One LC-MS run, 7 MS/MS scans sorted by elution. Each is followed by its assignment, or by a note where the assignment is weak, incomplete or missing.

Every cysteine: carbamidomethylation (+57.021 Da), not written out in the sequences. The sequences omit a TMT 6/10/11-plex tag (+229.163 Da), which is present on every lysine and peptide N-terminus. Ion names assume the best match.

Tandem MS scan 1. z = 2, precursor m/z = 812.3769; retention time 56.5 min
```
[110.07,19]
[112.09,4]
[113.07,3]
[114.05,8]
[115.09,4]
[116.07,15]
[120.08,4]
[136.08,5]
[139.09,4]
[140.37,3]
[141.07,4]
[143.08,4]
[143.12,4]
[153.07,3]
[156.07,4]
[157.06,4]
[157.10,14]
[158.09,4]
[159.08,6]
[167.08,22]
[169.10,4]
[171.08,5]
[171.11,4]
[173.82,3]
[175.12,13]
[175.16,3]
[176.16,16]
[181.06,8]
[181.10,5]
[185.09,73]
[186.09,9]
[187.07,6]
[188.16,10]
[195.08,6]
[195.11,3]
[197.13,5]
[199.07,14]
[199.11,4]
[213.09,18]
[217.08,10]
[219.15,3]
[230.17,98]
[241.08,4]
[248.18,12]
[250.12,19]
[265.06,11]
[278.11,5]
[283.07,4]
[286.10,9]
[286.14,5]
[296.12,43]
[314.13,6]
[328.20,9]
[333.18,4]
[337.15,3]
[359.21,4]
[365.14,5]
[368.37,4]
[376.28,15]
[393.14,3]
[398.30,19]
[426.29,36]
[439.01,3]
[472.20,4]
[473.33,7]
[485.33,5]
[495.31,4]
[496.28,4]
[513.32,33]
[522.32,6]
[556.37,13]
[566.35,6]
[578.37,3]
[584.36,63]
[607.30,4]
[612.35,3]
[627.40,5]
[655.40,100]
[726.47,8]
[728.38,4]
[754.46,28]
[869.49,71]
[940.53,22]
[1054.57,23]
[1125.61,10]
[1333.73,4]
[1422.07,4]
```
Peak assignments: internal-AA-28 (115.09), y1 (116.07), internal-SA-18 (141.07), internal-AA (143.08), internal-AV-28 (143.12), internal-AN-28 (158.09), internal-SA (159.08), internal-AV (171.11), y2-98 (185.09), internal-AN (186.09), internal-DA (187.07), internal-SE-18 (199.07), internal-SE (217.08), intact tag (230.17), y2-18 (265.06), y2 (283.07), internal-AVD (286.14), y3-98 (314.13), a2 (398.30), b2 (426.29), y5-98 (472.20), a3 (485.33), b3-18 (495.31), b3 (513.32), a4 (556.37), b4-18 (566.35), b4 (584.36), a5 (627.40), b5 (655.40), a6 (726.47), b6 (754.46), b7 (869.49), b8 (940.53), b9 (1054.57), b10 (1125.61)
Proposed peptides:
- PVSAAVDANASES[Phospho]P (0.99)
Calculated monoisotopic mass: 1622.7392 Da | Explained intensity: 66% | Backbone bonds with an ion: 11 of 13 | Protein: Golgi reassembly-stacking protein 2 (GORASP2, Q9H8Y8) | Species: Homo sapiens | Neutral mass: 1622.739 Da

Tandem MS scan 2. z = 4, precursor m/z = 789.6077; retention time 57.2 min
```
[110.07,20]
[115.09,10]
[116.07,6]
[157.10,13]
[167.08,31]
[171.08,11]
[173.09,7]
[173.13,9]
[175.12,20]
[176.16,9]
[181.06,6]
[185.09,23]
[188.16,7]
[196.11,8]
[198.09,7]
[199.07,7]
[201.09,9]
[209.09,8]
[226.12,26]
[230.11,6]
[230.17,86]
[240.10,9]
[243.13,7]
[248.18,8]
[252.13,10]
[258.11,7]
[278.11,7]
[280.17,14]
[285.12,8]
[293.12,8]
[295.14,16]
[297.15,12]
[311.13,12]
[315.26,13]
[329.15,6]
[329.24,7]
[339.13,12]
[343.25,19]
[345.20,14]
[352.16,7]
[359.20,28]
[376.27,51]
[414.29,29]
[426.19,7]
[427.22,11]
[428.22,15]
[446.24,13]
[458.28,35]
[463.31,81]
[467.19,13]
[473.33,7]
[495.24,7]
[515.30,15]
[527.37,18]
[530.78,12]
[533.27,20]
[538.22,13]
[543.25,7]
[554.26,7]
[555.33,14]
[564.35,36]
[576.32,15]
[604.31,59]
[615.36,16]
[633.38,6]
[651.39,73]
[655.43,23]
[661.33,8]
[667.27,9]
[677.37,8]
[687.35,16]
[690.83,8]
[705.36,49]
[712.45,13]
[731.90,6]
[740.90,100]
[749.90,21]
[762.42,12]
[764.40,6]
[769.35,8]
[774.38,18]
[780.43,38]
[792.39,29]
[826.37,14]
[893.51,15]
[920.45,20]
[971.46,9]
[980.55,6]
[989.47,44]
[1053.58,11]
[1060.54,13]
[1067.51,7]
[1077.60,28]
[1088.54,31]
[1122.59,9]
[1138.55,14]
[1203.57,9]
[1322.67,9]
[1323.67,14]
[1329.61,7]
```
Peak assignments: intact tag (230.17), internal-PQA (297.15), internal-QAE-18 (311.13), internal-QAE (329.15), b1 (345.20), y1 (376.27), internal-PQAE (426.19), internal-PSLE (427.22), b2 (446.24), y2 (463.31), b3 (533.27), internal-PQAEQ (554.26), y3 (564.35), a4 (576.32), b4 (604.31), y4-18 (633.38), y4 (651.39), a5 (677.37), b5-18 (687.35), b5 (705.36), y5-18 (762.42), a6 (764.40), b6-18 (774.38), y5 (780.43), b6 (792.39), y6 (893.51), b7 (920.45), y7 (980.55), b8-98 (989.47), y8 (1077.60), b9-98 (1088.54), b10-98 (1203.57)
Proposed peptides:
- DTSATSQS[Phospho]VN[Deamidated]GS[Phospho]PQAEQPSLESTSK (0.75)
- DTSATSQS[Phospho]VNGS[Phospho]PQAEQPSLESTSK via the M+1 peak (0.10)
- other (0.15)
A deamidated peptide is hard to tell from a heavier isotope of the unmodified one.
Protein: Zinc finger C3HC-type protein 1 (ZC3HC1, Q86WB0) | Species: Homo sapiens | Neutral mass: 3154.402 Da

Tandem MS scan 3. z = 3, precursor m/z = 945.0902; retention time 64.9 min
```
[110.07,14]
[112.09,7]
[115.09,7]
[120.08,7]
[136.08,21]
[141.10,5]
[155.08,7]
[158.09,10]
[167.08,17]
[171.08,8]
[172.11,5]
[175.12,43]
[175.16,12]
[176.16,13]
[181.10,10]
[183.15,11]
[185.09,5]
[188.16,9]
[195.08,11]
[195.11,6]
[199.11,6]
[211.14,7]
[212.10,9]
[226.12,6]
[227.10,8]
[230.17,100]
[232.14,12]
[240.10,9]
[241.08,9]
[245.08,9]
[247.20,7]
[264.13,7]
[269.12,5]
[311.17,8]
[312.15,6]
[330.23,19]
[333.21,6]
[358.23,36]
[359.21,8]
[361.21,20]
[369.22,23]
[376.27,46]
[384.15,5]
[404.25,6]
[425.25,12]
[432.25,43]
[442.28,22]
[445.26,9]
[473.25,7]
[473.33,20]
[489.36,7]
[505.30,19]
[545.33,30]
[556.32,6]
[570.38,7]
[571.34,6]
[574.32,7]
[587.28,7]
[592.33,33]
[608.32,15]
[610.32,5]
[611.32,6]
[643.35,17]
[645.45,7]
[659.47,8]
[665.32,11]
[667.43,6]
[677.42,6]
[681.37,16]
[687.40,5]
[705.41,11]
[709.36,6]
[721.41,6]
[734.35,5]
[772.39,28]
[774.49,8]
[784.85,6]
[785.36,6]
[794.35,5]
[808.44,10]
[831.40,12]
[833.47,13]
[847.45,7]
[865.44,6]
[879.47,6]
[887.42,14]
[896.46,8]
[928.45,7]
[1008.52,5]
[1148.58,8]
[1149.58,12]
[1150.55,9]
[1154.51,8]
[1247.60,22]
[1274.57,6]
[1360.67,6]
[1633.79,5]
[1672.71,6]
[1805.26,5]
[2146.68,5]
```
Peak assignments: imm. R-17 (112.09), imm. F (120.08), y1-17 (158.09), y1 (175.12), intact tag (230.17), y2 (232.14), a1 (330.23), b1 (358.23), y4-17 (425.25), y4 (442.28), b2 (505.30), y5 (556.32), b3-18 (574.32), b3 (592.33), y6 (643.35), a4 (677.42), b4-18 (687.40), b4 (705.41), y7 (772.39), b5 (833.47), y8 (887.42), b8 (1148.58), b8 iso1 (1149.58)
Proposed peptides:
- QFSIQAEDERES[Phospho]TDDESNPLGR via the M+1 peak (0.50)
- QFSIQAEDEREST[Phospho]DDESNPLGR via the M+1 peak (0.45)
Same sequence; the site is what is uncertain.
Protein: E3 ubiquitin-protein ligase TRIP12 (TRIP12, Q14669) | Species: Homo sapiens | Neutral mass: 2832.249 Da (M+1 peak)

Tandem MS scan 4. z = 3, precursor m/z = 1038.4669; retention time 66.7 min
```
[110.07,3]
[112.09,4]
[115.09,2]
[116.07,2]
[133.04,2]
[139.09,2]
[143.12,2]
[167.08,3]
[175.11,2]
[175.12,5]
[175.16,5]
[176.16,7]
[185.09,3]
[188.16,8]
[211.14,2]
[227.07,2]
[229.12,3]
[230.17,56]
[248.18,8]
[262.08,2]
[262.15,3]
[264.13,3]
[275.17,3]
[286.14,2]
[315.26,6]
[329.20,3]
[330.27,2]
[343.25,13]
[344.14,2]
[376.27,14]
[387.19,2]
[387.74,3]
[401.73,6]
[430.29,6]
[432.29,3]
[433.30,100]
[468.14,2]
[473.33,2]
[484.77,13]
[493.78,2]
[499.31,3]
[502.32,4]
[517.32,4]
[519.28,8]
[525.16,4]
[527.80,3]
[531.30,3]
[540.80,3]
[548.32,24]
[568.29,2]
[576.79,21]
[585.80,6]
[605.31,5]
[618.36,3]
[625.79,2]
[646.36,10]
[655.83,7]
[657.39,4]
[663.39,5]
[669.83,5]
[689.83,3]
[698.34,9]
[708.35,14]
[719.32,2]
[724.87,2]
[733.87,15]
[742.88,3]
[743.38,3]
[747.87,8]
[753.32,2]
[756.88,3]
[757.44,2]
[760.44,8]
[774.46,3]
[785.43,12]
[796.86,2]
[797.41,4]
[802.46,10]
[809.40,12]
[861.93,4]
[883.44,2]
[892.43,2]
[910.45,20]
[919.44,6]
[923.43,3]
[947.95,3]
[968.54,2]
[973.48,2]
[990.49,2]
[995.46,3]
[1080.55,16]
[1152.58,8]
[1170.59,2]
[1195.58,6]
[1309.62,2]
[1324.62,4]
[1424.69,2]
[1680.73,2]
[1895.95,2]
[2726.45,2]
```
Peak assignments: imm. R-17 (112.09), imm. C(cam) (133.04), intact tag (230.17), internal-EGV (286.14), a1 (315.26), b1 (343.25), y1 (376.27), b5(2+) (401.73), b2 (430.29), y2 (433.30), b7-18(2+) (484.77), b7(2+) (493.78), b3-18 (499.31), b3 (517.32), y3-17 (531.30), y3 (548.32), b9-18(2+) (585.80), a4 (618.36), b4 (646.36), y4 (708.35), b13-18(2+) (756.88), a5 (774.46), b5-17 (785.43), b5 (802.46), b7-18 (968.54), b9-18 (1170.59)
Proposed peptides:
- LSSERPSSDGEGVVENGIT[Phospho]T[Phospho]CN[Deamidated]GK via the M+1 peak (0.90)
Calculated monoisotopic mass: 3111.3875 Da | Explained intensity: 50% | Backbone bonds with an ion: 10 of 23 | Protein: Actin filament-associated protein 1 (AFAP1, Q8N556) | Species: Homo sapiens | Neutral mass: 3112.379 Da (M+1 peak)

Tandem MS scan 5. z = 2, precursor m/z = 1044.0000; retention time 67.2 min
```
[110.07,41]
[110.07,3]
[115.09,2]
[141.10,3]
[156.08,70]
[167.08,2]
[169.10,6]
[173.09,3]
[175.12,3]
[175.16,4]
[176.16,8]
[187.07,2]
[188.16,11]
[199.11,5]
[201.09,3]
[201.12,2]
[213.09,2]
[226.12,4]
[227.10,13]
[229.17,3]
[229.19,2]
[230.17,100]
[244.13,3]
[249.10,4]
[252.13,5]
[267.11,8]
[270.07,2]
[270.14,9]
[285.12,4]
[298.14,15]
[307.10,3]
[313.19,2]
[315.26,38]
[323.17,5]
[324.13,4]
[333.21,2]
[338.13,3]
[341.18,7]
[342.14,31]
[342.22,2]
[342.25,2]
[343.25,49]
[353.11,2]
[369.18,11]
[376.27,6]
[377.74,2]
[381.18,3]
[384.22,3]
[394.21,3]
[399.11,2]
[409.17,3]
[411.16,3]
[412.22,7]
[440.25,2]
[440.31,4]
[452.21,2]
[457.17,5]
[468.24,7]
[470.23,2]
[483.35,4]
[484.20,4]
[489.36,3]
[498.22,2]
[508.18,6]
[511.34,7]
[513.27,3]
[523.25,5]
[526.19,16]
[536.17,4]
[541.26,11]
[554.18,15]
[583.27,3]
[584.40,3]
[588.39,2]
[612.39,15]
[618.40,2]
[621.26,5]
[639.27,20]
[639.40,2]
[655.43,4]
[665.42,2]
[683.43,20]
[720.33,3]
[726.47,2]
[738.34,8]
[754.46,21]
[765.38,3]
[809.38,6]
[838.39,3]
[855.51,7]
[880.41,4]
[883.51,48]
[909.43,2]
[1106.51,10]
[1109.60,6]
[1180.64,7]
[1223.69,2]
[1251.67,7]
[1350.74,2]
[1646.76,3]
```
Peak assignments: imm. H (110.07), internal-PA-28 (141.10), y1 (156.08), internal-PA (169.10), internal-AT (173.09), internal-GE (187.07), internal-EP-28 (199.11), internal-AE (201.09), internal-ATA-18 (226.12), internal-EP (227.10), intact tag (230.17), internal-ATA (244.13), internal-PAT-18 (252.13), y2-18 (267.11), internal-PAT (270.14), y2 (285.12), internal-AEP (298.14), a1 (315.26), y3-18 (324.13), internal-PATA (341.18), y3 (342.14), b1 (343.25), internal-AAEP (369.18), internal-PATAA (412.22), b2 (440.31), y4 (457.17), internal-PEAAV (468.24), a3 (483.35), b3 (511.34), y5-98 (526.19), internal-PATAAE (541.26), a4 (584.40), b4 (612.39), y6-98 (639.27), a5 (655.43), b5-18 (665.42), b5 (683.43), a6 (726.47), y7-98 (738.34), b6 (754.46), y8-98 (809.38), a7 (855.51), y9-98 (880.41), b7 (883.51), y11-98 (1106.51), b9 (1109.60), b10 (1180.64), a11 (1223.69), b11 (1251.67), b12 (1350.74), y17-98 (1646.76)
Proposed peptides:
- LPATAAEPEAAVIS[Phospho]N[Deamidated]GEH (0.90)
Calculated monoisotopic mass: 2085.9823 Da | Explained intensity: 81% | Backbone bonds with an ion: 15 of 17 | Protein: Hydroxymethylglutaryl-CoA synthase, cytoplasmic (HMGCS1, Q01581) | Species: Homo sapiens | Neutral mass: 2085.985 Da

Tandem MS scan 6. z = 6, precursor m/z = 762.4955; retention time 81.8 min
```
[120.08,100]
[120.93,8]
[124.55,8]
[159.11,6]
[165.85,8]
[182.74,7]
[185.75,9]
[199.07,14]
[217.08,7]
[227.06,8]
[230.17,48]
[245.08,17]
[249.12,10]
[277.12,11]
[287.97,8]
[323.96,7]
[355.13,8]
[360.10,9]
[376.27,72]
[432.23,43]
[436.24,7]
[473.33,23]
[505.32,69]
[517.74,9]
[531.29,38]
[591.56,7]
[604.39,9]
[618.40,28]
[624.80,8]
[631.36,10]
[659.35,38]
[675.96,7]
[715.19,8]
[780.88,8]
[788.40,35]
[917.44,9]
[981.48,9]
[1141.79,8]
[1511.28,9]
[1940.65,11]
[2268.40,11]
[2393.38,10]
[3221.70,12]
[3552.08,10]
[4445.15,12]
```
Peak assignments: imm. F (120.08), internal-DT-18 (199.07), internal-DT (217.08), internal-ED-18 (227.06), intact tag (230.17), internal-ED (245.08), internal-FE-28 (249.12), internal-FE (277.12), y1 (376.27), b2 (432.23), y2 (505.32), b3 (531.29), y3 (618.40), a4 (631.36), b4 (659.35), b5 (788.40), b6 (917.44)
Proposed peptides:
- SDVQEES[Phospho]EGSDTDDNKDS[Phospho]AAFEDNEVQDEFLEK via the M+1 peak (0.20)
- SDVQEES[Phospho]EGS[Phospho]DTDDNKDSAAFEDNEVQDEFLEK via the M+1 peak (0.20)
- SDVQEES[Phospho]EGSDT[Phospho]DDNKDSAAFEDNEVQDEFLEK via the M+1 peak (0.15)
- SDVQEES[Phospho]EGS[Phospho]DTDDNKDSAAFEDN[Deamidated]EVQDEFLEK (0.05)
- other (0.40)
Neutral mass: 4568.929 Da (M+1 peak)

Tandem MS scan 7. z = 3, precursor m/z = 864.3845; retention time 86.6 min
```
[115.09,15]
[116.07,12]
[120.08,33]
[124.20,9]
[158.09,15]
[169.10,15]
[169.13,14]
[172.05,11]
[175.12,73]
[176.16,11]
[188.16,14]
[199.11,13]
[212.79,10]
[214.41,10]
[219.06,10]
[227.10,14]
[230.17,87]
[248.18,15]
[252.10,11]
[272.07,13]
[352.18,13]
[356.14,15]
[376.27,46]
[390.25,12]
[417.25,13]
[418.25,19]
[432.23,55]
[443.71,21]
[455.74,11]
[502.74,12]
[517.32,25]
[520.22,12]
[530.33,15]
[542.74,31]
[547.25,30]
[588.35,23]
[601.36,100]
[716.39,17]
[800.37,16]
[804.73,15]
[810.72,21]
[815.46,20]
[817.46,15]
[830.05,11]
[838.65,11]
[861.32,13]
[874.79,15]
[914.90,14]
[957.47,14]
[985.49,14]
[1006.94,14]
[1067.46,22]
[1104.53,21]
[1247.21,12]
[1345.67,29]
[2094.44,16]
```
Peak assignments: y1-17 (158.09), y1 (175.12), intact tag (230.17), y3 (417.25), b6-98(2+) (443.71), y4 (530.33), y5 (601.36), y6 (716.39), y7 (815.46), y9 (1104.53), y11 (1345.67)
Proposed peptides:
- S[Phospho]N[Deamidated]DRNSM[Oxidation]DIQCEVDALLER (0.35)
- S[Phospho]NDRN[Deamidated]SM[Oxidation]DIQCEVDALLER (0.35)
- S[Phospho]NDRNSM[Oxidation]DIQCEVDALLER via the M+1 peak (0.15)
- SNDRNS[Phospho]M[Oxidation]DIQCEVDALLER via the M+1 peak (0.10)
Protein: Kinesin-like protein KIF23 (KIF23, Q02241) | Species: Homo sapiens | Neutral mass: 2590.132 Da

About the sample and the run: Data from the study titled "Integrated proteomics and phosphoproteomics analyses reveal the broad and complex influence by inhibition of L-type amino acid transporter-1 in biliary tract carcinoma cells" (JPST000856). The sample under study is from Homo sapiens. Cells treated with JPH203 for 1 day; proteins digested, TMT-labelled, phosphopeptides enriched by immobilized metal affinity chromatography (IMAC) or whole proteome analysed; fractionated; LC-MS/MS on Q Exactive with MS2-based TMT quantitation. Conditions of this sample: strain: KKU-100; material: biliary tract cancer cells; extract: IMAC phosphopeptide enrichment. Digestion of the proteins employed trypsin. The measurements were made on Q Exactive.